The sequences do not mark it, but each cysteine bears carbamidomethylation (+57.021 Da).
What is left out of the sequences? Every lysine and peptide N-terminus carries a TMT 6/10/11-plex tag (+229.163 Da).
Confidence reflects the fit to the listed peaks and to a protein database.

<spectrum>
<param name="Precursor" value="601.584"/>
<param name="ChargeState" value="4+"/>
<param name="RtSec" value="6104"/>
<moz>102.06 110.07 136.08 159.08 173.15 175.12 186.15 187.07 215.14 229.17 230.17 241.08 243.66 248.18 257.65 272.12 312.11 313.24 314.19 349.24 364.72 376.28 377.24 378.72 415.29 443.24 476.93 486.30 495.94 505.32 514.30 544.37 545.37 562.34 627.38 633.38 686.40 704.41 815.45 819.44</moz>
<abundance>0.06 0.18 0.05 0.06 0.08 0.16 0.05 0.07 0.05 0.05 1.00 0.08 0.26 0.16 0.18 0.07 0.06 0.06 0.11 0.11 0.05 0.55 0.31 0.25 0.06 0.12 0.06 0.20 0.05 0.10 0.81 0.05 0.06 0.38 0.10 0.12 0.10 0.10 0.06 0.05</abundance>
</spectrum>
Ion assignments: immonium E = 102.06 | immonium H = 110.07 | int(EG-CO) = 159.08 | int(EG) = 187.07 | cleaved tag = 230.17 | b2++ = 257.65 | int(GVD) = 272.12 | b3++ = 314.19 | a1 = 349.24 | y1 = 376.28 | b1 = 377.24 | b4++ = 378.72 | int(GK) = 415.29 | b5++ = 443.24 | b8+++ = 476.93 | a2 = 486.30 | b9+++ = 495.94 | y2 = 505.32 | b2 = 514.30 | y3 = 562.34 | b3 = 627.38 | y4 = 633.38 | y5-H2O = 686.40 | y5 = 704.41 | y12-H2O++ = 815.45 | y6 = 819.44
Peptide call: FHLEEEGKGVDAAGEK (confidence 99%)
Molecular formula: C98[13C]12H174N23[15N]3O33
Monoisotopic mass: 2402.3050 Da
Intensity explained: 81%
Bonds covered: 13 of 15
Measured neutral mass: 2402.307 Da

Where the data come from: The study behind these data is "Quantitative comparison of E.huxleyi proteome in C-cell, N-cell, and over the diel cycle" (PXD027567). The material is from Emiliania huxleyi. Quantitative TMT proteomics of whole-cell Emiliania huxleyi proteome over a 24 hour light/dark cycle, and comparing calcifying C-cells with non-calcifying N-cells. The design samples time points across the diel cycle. Proteins were digested with trypsin. The spectra come from Q Exactive HF, and fragmentation was by HCD.